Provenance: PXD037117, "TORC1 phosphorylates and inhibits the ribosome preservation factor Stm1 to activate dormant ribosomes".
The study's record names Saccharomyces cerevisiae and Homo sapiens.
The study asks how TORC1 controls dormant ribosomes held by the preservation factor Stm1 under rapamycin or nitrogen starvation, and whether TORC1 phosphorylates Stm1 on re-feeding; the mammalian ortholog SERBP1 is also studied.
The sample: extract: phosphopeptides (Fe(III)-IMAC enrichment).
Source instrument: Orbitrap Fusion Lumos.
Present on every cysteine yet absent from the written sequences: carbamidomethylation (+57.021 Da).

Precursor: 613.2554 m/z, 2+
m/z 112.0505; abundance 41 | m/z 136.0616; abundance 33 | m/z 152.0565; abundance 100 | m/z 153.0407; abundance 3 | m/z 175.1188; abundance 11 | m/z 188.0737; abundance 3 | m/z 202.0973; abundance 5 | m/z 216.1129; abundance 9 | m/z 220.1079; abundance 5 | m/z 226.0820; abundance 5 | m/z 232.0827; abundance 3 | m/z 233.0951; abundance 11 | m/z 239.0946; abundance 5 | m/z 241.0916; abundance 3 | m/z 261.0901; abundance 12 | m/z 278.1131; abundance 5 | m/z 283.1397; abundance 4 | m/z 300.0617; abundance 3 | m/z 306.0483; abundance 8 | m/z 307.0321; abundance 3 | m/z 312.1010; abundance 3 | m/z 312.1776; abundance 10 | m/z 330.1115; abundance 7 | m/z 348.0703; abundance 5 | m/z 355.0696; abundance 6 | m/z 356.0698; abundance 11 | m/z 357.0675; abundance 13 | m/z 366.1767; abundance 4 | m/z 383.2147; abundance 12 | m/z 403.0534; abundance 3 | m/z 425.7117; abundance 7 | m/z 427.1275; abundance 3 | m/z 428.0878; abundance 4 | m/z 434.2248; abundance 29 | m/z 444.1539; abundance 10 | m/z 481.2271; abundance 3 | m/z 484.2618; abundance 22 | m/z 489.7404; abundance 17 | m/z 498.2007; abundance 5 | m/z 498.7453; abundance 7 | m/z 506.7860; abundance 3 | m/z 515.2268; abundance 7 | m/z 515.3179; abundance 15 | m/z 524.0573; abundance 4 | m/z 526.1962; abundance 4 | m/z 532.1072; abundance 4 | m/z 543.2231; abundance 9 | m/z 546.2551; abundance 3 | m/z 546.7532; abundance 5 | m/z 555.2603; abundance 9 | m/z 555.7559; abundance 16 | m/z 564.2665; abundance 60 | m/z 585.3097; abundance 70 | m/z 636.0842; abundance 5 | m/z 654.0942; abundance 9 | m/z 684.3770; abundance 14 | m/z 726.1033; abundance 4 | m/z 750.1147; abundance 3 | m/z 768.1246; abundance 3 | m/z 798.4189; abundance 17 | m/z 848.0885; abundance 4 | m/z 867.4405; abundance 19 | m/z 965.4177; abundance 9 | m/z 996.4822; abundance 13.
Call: MES[Phospho]NVTTAHR (99%)
Mods: phosphorylation on S3
Monoisotopic mass: 1224.4958 Da
Precursor mass error: +0.3 ppm
Intensity explained: 46%
Order taken from the database: M1-E2
Interpreted peaks: y1 +R (175.1188) | y2 +H (312.1776) | y3 +A (383.2147) | y4 +T (484.2618) | y5 +T (585.3097) | y6 +V (684.3770) | y7 +N (798.4189) | y8 +S[Phospho] (965.4177) | b2 +ME (261.0901) | b3 +S[Phospho] (428.0878) | b9²⁺ (526.1962) | y8-H3PO4 (867.4405) | y8-H3PO4²⁺ (434.2248) | y9-H3PO4 (996.4822) | y9-H3PO4²⁺ (498.7453) | b3-H3PO4 (330.1115) | b4-H3PO4 (444.1539) | b5-H3PO4 (543.2231) | a2 (233.0951) | parent-H3PO4²⁺ (564.2665)